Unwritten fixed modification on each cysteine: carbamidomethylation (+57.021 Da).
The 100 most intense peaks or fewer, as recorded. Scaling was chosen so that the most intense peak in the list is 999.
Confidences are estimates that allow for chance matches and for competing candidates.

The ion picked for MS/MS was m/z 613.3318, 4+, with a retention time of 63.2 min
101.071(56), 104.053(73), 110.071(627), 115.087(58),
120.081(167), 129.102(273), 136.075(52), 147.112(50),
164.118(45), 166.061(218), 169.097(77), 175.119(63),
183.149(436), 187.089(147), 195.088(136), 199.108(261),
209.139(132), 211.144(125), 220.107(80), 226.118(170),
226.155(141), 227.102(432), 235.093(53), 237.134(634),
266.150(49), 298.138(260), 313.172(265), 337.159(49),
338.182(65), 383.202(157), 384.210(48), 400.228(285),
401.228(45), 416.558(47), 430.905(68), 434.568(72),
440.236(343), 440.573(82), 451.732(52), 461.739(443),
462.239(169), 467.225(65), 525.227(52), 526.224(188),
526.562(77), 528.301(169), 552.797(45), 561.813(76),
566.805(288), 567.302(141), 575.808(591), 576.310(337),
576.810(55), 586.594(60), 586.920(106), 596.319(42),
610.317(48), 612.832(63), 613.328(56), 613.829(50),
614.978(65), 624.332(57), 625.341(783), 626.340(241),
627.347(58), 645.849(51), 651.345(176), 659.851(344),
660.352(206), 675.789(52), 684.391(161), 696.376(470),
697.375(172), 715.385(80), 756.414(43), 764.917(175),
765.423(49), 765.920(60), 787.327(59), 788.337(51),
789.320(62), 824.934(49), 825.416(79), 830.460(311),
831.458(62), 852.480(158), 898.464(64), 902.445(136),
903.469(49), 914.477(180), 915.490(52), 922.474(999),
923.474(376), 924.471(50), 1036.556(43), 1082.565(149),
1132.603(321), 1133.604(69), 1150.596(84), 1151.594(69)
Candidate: VHTEPPRPVHPAPLPEAPQPQR
Chance of being right: 0.99
Theoretical neutral mass: 2449.2979 Da | Precursor mass error: +0.1 ppm | Source protein: Activating transcription factor 7-interacting protein 1 (ATF7IP, Q6VMQ6) | Organism: Homo sapiens | Observed mass: 2449.298 Da | Residues the ladder does not order: V1-H2, P5-P8, V9-H10, P13-L14, P18-Q19, P20-Q21
Ions assigned: 175.12 y1; 400.23 y3; 625.34 y5; 313.17 y5²⁺; 696.38 y6; 825.42 y7; 922.47 y8; 461.74 y8²⁺; 1132.60 y10; 566.81 y10²⁺; 237.13 b2; 338.18 b3; 467.23 b4; 914.48 b8; 1150.60 b10; 575.81 b10²⁺; 624.33 b11²⁺; 416.56 b11³⁺; 659.85 b12²⁺; 440.24 b12³⁺; 764.92 b14²⁺; 383.20 y3-NH3; 651.35 b12-NH3²⁺; 756.41 b14-NH3²⁺; 209.14 a2; 613.33 p⁴⁺; 169.10 int. PA; 183.15 int. PL-CO; 199.11 int. EP-CO; 211.14 int. PL; 226.12 int. PQ; 227.10 int. EP; 266.15 int. PAP; 298.14 int. PEA; 684.39 int. PPRPVH; 101.07 immonium Q; 110.07 immonium H; 401.23 y3 13C; 440.57 b12³⁺ 13C; 462.24 y8²⁺ 13C; 567.30 y10²⁺ 13C; 576.31 b10²⁺ 13C; 576.81 b10²⁺ 13C2; 626.34 y5 13C; 627.35 y5 13C2; 660.35 b12²⁺ 13C; 697.38 y6 13C; 765.42 b14²⁺ 13C; 765.92 b14²⁺ 13C2; 923.47 y8 13C; 924.47 y8 13C2; 1133.60 y10 13C; 1151.59 b10 13C

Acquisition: Organism: Homo sapiens. Sample details: material: cultured cells; method: SILAC triplex (light, medium, heavy), Q Exactive HCD DDA; mixed cell types: embryonic stem cells, embryonic stem cell-derived MSC, bone marrow-derived MSC; extract: cytosolic protein fraction; fraction: 8. Precursor fragmentation: HCD.